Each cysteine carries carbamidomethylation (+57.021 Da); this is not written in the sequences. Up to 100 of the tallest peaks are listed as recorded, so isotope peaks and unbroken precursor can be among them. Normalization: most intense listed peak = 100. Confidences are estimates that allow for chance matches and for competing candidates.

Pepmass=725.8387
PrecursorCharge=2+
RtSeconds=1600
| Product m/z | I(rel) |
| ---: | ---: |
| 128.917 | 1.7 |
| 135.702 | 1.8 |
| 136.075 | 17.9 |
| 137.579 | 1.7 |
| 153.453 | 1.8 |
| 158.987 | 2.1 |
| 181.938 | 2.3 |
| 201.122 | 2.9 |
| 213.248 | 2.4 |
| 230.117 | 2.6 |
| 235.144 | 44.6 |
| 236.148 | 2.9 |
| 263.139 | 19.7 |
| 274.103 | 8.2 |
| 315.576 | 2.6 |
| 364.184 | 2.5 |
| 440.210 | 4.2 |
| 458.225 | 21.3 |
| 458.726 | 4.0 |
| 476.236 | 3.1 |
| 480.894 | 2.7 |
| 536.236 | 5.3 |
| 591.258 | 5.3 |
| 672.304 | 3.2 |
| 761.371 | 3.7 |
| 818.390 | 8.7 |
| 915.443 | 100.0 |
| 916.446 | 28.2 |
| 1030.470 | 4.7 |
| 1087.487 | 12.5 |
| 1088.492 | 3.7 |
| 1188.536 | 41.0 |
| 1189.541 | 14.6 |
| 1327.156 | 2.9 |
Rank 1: YVTGDPGGIDEEAK 0.99
Mods: none | Chemical formula: C62H95N15O25 | Calculated monoisotopic mass: 1449.6624 Da | Mass error: +0.3 ppm | Share of listed intensity explained: 93% | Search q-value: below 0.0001 | Organism: Ferrimicrobium acidiphilum | Neutral mass: 1449.663 Da | Cleavage: one end was not made by the enzyme
Marked peaks:
915.443	y9
235.144	a2
1188.536	y12
916.446	y9 13C
458.225	y9++
263.139	b2
136.075	immonium Y
1189.541	y12 13C
1087.487	y11
818.390	y8
274.103	internal TGD
591.258	y5
536.236	b5
1030.470	y10
458.726	y9++ 13C
1088.492	y11 13C
761.371	y7
672.304	b7-H2O
476.236	y4
236.148	a2 13C
201.122	y2-NH3
364.184	b3

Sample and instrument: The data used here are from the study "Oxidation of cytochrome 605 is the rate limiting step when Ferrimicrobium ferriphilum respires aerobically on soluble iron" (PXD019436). Source organism: Ferrimicrobium acidiphilum DSM 19497. Sample details: strain: DSM 19497; material: cells. Enzyme used for proteolysis: trypsin. For these measurements the instrument was Orbitrap Fusion and fragmentation was done by HCD.